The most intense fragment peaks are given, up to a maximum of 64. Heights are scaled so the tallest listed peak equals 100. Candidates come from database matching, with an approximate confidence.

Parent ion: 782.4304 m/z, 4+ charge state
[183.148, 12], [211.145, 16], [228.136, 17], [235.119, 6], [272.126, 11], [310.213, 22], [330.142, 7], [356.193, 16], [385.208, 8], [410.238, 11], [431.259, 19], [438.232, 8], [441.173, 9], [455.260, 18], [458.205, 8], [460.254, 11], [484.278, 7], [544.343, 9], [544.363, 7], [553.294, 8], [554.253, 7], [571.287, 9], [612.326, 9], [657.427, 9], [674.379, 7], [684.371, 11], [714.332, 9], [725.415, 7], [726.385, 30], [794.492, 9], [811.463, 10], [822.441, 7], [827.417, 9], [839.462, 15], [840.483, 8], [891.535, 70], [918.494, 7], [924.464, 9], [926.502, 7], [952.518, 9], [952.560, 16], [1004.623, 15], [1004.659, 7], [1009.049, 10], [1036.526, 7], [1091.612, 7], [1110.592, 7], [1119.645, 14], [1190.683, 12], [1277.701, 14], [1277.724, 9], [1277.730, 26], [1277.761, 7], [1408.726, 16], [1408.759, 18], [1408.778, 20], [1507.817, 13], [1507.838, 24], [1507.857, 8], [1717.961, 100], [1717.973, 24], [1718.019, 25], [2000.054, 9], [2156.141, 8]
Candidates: {"GGLQVGDVILSANGQPIVMSADLPHLIGNLK": "99%"}
Modifications: none | Precursor mass error: +0.6 ppm | Share of listed intensity explained: 61% | Bonds covered: 19 of 30 | Protein: Probable periplasmic serine endoprotease DegP-like (BW686_00735, A0A244EXK1) | Location: 314-344 | Observed mass: 3125.692 Da | Stretches of unproven order: G1-L3, G6-V8, S11-A12, N13-Q15, P16-I17, G28-K31
Ion assignments: {"y(4)": 431.259, "y(5)": 544.343, "y(6)": 657.427, "y(7)": 794.492, "y(8)": 891.535, "y(9)": 1004.623, "y(10)": 1119.645, "y(11)": 1190.683, "y(12)": 1277.724, "y(13)": 1408.759, "y(14)": 1507.838, "y(16)": 1717.961, "y(19) 2+": 1009.049, "b(3)": 228.136, "b(4)": 356.193, "b(5)": 455.260, "b(8)": 726.385, "b(9)": 839.462, "b(10)": 952.560, "y(19)-NH3": 2000.054, "b(5)-NH3": 438.232, "b(9)-NH3": 822.441, "a(9)": 811.463, "internal PI-CO": 183.148, "internal PI": 211.145, "internal PH": 235.119, "internal VGD": 272.126, "internal PIV": 310.213, "internal SANG": 330.142, "internal GDVI": 385.208}

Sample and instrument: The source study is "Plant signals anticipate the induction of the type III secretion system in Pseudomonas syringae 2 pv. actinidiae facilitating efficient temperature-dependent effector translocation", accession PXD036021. Material from Pseudomonas syringae was analysed. Sample details: material: culture supernatant (secretome); medium: hrp-inducing minimal medium (HIM). Proteolysis was carried out with trypsin. Data acquired on TripleTOF 5600.